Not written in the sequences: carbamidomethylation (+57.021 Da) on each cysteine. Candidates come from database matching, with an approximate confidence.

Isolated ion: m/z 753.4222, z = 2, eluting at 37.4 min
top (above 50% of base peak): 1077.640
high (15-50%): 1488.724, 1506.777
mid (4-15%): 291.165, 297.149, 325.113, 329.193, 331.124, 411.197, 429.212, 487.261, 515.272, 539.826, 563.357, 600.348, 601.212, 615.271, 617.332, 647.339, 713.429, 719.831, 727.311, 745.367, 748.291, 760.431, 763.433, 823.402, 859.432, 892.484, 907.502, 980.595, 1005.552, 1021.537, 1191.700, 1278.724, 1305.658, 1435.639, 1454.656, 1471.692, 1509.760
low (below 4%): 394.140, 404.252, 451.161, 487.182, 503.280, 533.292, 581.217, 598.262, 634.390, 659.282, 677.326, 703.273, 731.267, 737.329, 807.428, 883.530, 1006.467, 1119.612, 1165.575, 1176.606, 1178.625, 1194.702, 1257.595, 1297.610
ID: NLSNPPAVLIGTPGR, probability 99%
Formula: C66H112N20O20
Theoretical neutral mass: 1504.8362 Da
Mass error: -4.2 ppm
Matched intensity: 35%
Bonds covered: 9 of 14
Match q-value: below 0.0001
Measured neutral mass: 1504.830 Da
Residues the ladder does not order: N1-L2, A7-V8, G11-T12, P13-R15
Fragment ions:
1077.640 y11
713.429 y7
1191.700 y12
980.595 y10
600.348 y6
487.261 y5
411.197 b4-H2O
329.193 y3
1278.724 y13
429.212 b4
883.530 y9
677.326 b7-NH3
Likely also present: NSEGNLEEAGLFVK [z=2] - b3 331.124, y5 563.357, b6 615.271, y6 634.390, y7 763.433, y8 892.484, y10 1119.612

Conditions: The biological material was derived from Flavobacterium johnsoniae. The protease used was trypsin. Instrument: timsTOF Pro.